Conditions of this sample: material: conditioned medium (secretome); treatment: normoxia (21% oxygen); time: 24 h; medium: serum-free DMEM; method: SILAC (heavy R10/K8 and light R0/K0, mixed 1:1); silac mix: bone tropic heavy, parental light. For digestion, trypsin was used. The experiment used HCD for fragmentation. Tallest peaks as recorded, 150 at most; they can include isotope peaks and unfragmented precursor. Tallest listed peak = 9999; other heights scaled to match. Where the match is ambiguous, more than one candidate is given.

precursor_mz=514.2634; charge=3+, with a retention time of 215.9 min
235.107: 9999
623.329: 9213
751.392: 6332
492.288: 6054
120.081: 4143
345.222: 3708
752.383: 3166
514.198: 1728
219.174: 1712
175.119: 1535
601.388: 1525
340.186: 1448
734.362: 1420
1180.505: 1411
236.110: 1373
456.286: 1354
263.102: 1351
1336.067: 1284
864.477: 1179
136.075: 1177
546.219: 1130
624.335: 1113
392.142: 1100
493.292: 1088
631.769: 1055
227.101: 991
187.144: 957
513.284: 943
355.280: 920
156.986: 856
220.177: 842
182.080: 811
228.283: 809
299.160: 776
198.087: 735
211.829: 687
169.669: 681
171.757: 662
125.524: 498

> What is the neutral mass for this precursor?
The calculation (m/z − 1.00728) × 3 returns 1539.768 Da.

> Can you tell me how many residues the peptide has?
The peptide is 13 residues long.

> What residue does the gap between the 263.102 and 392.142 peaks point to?
The gap equals 129.040 and corresponds to glutamate (E), which has a residue mass of 129.043.

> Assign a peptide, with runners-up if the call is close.
DFEATLLQMFGLR, almost certain

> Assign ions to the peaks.
120.081 Imm-F, 175.119 y1, 235.107 a2, 236.110 a2 iso1, 263.102 b2, 345.222 y3, 392.142 b3, 492.288 y4, 493.292 y4 iso1, 546.219 b5-H2O, 623.329 y5, 624.335 y5 iso1, 734.362 y6-NH3, 751.392 y6, 864.477 y7

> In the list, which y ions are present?
y1, y3, y4, y5, y6 and y7.

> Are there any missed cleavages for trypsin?
No, none.

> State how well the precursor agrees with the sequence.
The expected m/z is 514.2658, making the error -4.7 ppm.

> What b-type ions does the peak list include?
b2 and b3.